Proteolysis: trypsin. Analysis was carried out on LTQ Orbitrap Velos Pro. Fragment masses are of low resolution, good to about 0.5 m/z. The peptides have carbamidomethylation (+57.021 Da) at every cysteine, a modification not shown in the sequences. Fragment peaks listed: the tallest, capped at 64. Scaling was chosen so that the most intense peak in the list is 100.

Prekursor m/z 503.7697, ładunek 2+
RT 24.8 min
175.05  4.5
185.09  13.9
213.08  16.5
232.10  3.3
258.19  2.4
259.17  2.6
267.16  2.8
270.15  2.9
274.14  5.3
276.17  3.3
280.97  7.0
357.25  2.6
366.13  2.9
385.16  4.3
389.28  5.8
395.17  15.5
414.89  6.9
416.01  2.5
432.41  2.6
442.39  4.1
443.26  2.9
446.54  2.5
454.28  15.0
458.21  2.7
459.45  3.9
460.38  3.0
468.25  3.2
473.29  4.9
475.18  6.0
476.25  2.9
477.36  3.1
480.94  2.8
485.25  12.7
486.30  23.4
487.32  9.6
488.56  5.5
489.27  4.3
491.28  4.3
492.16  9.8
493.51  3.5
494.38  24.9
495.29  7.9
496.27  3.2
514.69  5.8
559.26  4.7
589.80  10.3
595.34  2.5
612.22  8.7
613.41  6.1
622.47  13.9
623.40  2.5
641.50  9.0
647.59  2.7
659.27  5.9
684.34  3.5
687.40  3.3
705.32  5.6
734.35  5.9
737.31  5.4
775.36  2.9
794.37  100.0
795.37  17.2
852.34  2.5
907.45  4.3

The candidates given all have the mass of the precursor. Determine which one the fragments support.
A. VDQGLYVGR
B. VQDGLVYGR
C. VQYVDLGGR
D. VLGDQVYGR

Best fit: D

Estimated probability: 99%
Peak assignments: y1 = 175.05, a2 = 185.09, b2 = 213.08, y2 = 232.10, b3 = 270.15, b4 = 385.16, y3 = 395.17, y8^2 = 454.28, a5 = 485.25, y4 = 494.38, b6-NH3 = 595.34, b6 = 612.22, y5 = 622.47, y5 13C = 623.40, y6 = 737.31, b7 = 775.36, y7 = 794.37, y7 13C = 795.37, y8 = 907.45